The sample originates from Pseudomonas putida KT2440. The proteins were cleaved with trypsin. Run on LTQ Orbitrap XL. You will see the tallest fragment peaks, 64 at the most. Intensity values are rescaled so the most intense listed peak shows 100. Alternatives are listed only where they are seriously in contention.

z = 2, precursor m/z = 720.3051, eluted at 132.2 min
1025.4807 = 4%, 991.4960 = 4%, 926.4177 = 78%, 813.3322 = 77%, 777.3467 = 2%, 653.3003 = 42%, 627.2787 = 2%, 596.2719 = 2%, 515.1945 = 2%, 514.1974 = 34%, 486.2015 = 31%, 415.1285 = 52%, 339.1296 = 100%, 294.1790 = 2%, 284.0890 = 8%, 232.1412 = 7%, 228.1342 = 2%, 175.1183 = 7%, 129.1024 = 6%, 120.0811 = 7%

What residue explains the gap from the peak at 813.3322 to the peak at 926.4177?
They sit 113.0855 apart, and that matches leucine or isoleucine (L/I) (residue mass 113.0841).

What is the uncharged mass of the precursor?
With 1.00728 as the proton mass, (m/z − 1.00728) × 2 = 1438.596 Da.

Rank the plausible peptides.
(pyro)-QGDMVLC(cam)GSNYGR
Est. probability: 99%
Also possible: none

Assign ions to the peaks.
926.4177  y8
813.3322  y7
415.1285  b4
653.3003  y6
514.1974  b5
486.2015  a5
284.0890  b3
232.1412  y2
175.1183  y1
1025.4807  y9
627.2787  b6
596.2719  y5